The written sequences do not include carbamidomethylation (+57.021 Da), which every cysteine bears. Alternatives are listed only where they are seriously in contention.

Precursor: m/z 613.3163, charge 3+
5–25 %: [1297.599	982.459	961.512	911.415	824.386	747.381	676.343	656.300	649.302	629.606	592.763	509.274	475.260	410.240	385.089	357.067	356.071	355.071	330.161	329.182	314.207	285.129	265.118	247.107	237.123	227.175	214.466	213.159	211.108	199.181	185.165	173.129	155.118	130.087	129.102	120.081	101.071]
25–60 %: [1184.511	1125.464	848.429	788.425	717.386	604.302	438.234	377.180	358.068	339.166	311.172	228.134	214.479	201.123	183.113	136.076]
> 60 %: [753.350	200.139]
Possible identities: {"NLTVILSDASAPGEGEHK": "near certain, 99%"}
PTMs: none
Formula: C78H128N22O29
Precursor mass error: +2.9 ppm
Order not shown by the fragments: N1-L2, V4-I5, S7-D8, G13-K18
Identified fragments: 656.300 -> y6, 753.350 -> y7, 377.180 -> y7 2+, 824.386 -> y8, 911.415 -> y9, 982.459 -> y10, 1184.511 -> y12, 592.763 -> y12 2+, 1297.599 -> y13, 649.302 -> y13 2+, 228.134 -> b2, 329.182 -> b3, 129.102 -> y1-H2O, 130.087 -> y1-NH3, 211.108 -> b2-NH3, 311.172 -> b3-H2O, 410.240 -> b4-H2O, 200.139 -> a2, 314.207 -> internal LTV

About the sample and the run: Organism of origin: Mus musculus. Sample conditions: strain: mHippoE-2; material: hippocampal cell line lysate; extract: RNA pulldown, streptavidin-agarose, biotin elution. The proteins were cleaved with trypsin. Source instrument: Q Exactive HF.